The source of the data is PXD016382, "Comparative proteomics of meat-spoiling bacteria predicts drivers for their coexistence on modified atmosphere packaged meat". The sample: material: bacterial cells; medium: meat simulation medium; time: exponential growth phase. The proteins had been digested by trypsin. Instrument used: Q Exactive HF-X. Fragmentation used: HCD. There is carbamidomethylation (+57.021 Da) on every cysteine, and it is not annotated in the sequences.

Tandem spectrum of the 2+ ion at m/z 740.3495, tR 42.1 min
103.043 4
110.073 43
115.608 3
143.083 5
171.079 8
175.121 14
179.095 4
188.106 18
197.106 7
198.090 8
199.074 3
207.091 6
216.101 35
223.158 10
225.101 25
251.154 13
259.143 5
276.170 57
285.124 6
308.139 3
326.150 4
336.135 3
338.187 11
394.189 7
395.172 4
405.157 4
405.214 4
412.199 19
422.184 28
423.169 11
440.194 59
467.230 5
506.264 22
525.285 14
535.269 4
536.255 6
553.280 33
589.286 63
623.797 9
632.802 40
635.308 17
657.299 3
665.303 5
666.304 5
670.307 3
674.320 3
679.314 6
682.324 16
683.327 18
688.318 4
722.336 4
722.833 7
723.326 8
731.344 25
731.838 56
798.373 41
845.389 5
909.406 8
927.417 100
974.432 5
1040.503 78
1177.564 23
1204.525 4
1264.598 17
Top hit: NTSHIEYETETR - 99%
Modifications: none
Share of listed intensity explained: 92%
Backbone bonds with an ion: 11 of 11
Source protein: Elongation factor Tu (tuf, A0A2R7ZTT3)
Organism: Carnobacterium divergens
Termini: one end was not made by the enzyme
Peaks accounted for:
ion	m/z
H immonium	110.073
y1	175.121
a2	188.106
int(SH-28)	197.106
b2-18	198.090
b2-17	199.074
int(SH-18)	207.091
b2	216.101
int(HI-28)	223.158
int(SH)	225.101
int(HI)	251.154
y2-17	259.143
y2	276.170
b3-18	285.124
int(TSH-18)	308.139
int(TSH)	326.150
int(SHI)	338.187
y3	405.214
a4	412.199
b4-18	422.184
b4-17	423.169
b4	440.194
int(SHIE)	467.230
y4	506.264
a5	525.285
b5-18	535.269
b5-17	536.255
b5	553.280
y9^2	589.286
y10-18^2	623.797
y10^2	632.802
y5	635.308
b6-17	665.303
y11-18^2	674.320
b6	682.324
y11^2	683.327
parent-18^2	731.344
parent-17^2	731.838
y6	798.373
b7	845.389
y7-18	909.406
y7	927.417
b8	974.432
y8	1040.503
y9	1177.564
b10	1204.525
y10	1264.598